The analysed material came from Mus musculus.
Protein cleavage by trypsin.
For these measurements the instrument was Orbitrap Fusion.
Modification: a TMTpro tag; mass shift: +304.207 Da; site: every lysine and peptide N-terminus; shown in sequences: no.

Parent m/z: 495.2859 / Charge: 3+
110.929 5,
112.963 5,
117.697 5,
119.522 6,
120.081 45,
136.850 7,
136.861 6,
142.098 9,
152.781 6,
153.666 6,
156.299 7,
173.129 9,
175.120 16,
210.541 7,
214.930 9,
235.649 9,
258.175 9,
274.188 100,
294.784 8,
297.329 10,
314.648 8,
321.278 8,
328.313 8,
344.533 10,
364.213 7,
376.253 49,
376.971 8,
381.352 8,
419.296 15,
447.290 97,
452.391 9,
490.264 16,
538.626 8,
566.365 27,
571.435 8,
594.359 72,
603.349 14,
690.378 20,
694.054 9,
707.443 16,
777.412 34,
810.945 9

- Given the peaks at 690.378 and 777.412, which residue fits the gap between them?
  Spacing 87.034 -> serine (S), residue mass 87.032.

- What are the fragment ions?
  Imm-F 120.08, y1 175.12, y2 274.19, b1 376.25, a2 419.30, b2 447.29, y4 490.26, a3 566.37, b3 594.36, y5 603.35, y6 690.38, b4 707.44, y7 777.41

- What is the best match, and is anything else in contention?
  AAFLSSLTDVR (confidence 99%)

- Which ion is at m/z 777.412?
  The peak at m/z 777.412 is assigned to y7, which represents the last 7 residues (SSLTDVR), charge 1+.

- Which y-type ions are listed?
  y1, y2, y4, y5, y6 and y7.

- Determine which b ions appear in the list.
  b1, b2, b3 and b4.

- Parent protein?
  Vacuolar protein sorting-associated protein 51 homolog (Vps51, Q3UVL4), residues 416 to 426.